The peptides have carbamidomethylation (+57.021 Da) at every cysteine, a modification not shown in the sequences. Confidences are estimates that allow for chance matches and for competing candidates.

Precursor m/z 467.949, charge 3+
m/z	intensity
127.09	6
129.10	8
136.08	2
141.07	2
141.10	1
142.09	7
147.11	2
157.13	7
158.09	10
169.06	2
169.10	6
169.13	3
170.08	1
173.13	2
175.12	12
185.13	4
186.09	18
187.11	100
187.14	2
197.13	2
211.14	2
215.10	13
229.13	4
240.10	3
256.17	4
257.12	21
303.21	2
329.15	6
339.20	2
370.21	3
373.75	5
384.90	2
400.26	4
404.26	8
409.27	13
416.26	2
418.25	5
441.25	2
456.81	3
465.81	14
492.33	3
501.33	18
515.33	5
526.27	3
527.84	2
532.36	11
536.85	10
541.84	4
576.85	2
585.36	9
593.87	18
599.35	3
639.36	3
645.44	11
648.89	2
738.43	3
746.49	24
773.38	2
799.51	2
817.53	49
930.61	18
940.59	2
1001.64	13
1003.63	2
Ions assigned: 147.11 [y1+ +K] | 746.49 [y7+] | 373.75 [y7++] | 817.53 [y8+ +A] | 409.27 [y8++] | 930.61 [y9+ +L] | 465.81 [y9++] | 129.10 [y1-H2O+] | 799.51 [y8-H2O+] | 400.26 [y8-H2O++] | 456.81 [y9-H2O++]
ID: AATEVLAALLKSSK
Conf.: leaning, 75%
Also possible: none

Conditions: Derived from Mus musculus. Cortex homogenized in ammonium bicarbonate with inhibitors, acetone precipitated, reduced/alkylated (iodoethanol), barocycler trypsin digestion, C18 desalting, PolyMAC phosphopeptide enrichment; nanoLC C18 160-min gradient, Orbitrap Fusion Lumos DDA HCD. Peptides were produced with trypsin as the protease. Note that the data were acquired on Orbitrap Fusion Lumos with HCD fragmentation.